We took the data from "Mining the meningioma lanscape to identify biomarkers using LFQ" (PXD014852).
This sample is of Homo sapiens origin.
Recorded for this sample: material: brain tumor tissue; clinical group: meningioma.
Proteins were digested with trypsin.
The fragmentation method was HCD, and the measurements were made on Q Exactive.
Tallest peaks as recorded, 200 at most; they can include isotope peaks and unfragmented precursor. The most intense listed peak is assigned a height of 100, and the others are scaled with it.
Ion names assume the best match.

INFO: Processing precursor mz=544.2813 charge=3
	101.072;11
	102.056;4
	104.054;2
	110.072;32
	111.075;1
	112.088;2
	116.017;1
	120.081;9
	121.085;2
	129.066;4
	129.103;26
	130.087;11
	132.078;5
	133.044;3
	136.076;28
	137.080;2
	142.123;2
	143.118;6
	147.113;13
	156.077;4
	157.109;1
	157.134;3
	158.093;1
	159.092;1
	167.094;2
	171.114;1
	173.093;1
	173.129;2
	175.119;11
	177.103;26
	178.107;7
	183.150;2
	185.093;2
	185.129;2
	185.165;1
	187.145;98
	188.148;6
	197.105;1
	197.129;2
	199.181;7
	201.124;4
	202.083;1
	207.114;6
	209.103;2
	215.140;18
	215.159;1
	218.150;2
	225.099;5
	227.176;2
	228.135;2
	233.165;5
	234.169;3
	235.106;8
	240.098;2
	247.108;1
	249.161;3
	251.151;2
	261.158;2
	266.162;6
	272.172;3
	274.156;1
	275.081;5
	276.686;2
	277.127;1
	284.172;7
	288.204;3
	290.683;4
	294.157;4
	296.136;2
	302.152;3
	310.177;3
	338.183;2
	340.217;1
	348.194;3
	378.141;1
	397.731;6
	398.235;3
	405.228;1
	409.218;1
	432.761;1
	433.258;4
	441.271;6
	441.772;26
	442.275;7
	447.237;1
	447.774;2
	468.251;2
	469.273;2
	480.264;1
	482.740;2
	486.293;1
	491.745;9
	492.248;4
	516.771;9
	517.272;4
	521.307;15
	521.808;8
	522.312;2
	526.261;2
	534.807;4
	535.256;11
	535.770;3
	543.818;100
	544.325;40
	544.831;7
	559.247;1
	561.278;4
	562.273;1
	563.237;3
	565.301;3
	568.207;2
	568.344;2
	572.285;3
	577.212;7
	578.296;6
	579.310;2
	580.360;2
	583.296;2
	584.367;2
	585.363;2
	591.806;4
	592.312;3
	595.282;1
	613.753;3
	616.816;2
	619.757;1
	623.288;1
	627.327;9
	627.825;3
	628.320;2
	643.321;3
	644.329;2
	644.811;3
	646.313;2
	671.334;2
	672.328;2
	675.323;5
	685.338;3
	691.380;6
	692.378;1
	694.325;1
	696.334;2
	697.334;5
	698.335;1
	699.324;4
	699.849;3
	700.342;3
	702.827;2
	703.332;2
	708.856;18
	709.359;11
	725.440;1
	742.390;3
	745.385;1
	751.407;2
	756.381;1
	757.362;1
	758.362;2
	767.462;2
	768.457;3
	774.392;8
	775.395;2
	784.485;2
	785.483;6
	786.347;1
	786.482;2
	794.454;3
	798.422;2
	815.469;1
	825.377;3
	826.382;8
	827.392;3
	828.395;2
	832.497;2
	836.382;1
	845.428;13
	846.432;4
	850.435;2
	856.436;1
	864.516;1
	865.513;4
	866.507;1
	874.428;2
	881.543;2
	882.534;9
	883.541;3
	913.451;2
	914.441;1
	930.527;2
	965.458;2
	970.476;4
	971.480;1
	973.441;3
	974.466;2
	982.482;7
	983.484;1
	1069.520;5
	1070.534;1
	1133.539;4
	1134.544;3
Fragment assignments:
110.072: Imm-H
111.075: Imm-H isotope
129.103: y1-H2O
130.087: y1-NH3
136.076: Imm-Y
137.080: Imm-Y isotope
143.118: int. AV-CO
147.113: y1
157.134: int. AL-CO
171.114: int. AV
173.129: int. LS-CO
185.129: int. AL
187.145: a2
188.148: a2 isotope
197.105: int. SH-CO
197.129: b2-H2O
201.124: int. LS
207.114: int. YA-CO
209.103: int. HA
215.140: b2
225.099: int. SH
235.106: int. YA
266.162: y2-H2O
284.172: y2
296.136: int. SHA
338.183: int. LSH
348.194: int. LYA
409.218: int. ALSH
447.237: y3
491.745: y8++
492.248: y8++ isotope
526.261: y9-H2O++
561.278: y4
583.296: y10-NH3++
591.806: y10++
592.312: y10++ isotope
627.327: y11++
627.825: y11++ isotope
675.323: y5
699.849: y12-H2O++
700.342: y12-NH3++
708.856: y12++
709.359: y12++ isotope
757.362: y6-NH3
774.392: y6
775.395: y6 isotope
845.428: y7
846.432: y7 isotope
965.458: y8-NH3
982.482: y8
983.484: y8 isotope
1069.520: y9
Peptide: TLYALSHAVNNYHK, probability 99%
Monoisotopic mass: 1629.8263 Da
Error: -2.6 ppm
Backbone bonds with an ion: 12 of 13
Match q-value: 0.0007
Source protein: Apolipoprotein B-100 (APOB, P04114)
Position in protein: 441-454
Organism: Homo sapiens
Peptide ends: one end was not made by the enzyme